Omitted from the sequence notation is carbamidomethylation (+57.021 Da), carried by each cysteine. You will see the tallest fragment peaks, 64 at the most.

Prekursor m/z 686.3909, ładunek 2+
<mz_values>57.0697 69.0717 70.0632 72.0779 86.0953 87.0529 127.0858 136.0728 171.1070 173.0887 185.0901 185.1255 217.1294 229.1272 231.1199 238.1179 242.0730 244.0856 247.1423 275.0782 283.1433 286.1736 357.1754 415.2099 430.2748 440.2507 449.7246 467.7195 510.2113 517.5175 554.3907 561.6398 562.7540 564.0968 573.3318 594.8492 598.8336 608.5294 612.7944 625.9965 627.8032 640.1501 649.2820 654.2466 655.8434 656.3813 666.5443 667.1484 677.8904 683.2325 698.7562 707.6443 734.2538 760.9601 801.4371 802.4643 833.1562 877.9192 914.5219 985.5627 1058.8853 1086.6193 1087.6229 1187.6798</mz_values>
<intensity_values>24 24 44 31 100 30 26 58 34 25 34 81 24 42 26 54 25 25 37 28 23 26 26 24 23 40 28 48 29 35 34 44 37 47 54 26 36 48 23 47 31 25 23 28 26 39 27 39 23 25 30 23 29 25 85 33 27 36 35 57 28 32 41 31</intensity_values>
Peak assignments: y(5) (573.3318) | y(7) (801.4371) | y(8) (914.5219) | y(9) (985.5627) | y(10) (1086.6193) | b(2) (185.1255) | b(3) (286.1736) | y(2)-NH3 (229.1272) | b(5)-H2O (440.2507) | precursor-NH3++ (677.8904) | Imm-V (72.0779) | Imm-L/I (86.0953) | y(10) 13C (1087.6229)
Potential peptides: {"IATTALDIIDVAR": "90%"}
Mods: none
Molecular formula: C60H106N16O20
Theoretical neutral mass: 1370.7769 Da
Intensity explained: 28%
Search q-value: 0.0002
Observed mass: 1370.767 Da
Residues whose order the peaks leave open: I1-A2, D7-I8, I9-R13

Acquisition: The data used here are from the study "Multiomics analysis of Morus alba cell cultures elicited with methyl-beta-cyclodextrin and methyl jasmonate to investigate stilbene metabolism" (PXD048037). The sample comes from Morus alba. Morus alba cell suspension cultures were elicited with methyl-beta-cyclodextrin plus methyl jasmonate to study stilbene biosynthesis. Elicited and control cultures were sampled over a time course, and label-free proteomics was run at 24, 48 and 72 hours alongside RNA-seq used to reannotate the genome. Enzymatic digestion was performed using trypsin. MS2 spectra: CID, acquired on 6550 iFunnel Q-TOF LC/MS.